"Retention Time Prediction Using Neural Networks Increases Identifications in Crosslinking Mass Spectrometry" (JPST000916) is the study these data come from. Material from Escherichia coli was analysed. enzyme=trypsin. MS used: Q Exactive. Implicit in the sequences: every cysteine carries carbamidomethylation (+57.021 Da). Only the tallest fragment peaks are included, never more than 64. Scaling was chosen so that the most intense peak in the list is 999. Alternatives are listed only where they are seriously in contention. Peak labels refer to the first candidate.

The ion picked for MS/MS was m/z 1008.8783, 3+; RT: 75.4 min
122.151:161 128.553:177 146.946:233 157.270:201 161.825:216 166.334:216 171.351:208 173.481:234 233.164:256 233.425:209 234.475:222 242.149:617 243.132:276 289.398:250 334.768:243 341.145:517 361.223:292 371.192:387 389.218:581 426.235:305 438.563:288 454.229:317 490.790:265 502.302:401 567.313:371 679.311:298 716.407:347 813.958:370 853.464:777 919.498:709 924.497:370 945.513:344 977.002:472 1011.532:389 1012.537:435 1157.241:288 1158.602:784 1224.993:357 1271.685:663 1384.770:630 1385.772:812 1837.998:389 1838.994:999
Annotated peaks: b3 = 242.149 | int(PDGA) = 341.145 | a4 = 361.223 | int(IEQ) = 371.192 | b4 = 389.218 | int(PDGAI) = 454.229 | b5 = 502.302 | int(PDGAIL) = 567.313 | y7 = 716.407 | y8 = 853.464 | y18++ = 919.498 | y9 = 924.497 | y10 = 1011.532 | y10 M+1 = 1012.537 | y11 = 1158.602 | y12 = 1271.685 | y13 = 1384.770 | y13 M+1 = 1385.772 | y18 = 1837.998
What it could be: {"GAIFIEQISEVPDGAILIFSAHGVSQAVR": "90%"}
Monoisotopic mass: 3023.6080 Da | Precursor mass error: +1.7 ppm | Explained intensity: 58% | Protein: 4-hydroxy-3-methylbut-2-enyl diphosphate reductase (ispH, P62625) | Species: Escherichia coli | Neutral mass: 3023.613 Da | Order not fixed by the main ion series: G1-I3, E6-V11, P12-I16, G23-R29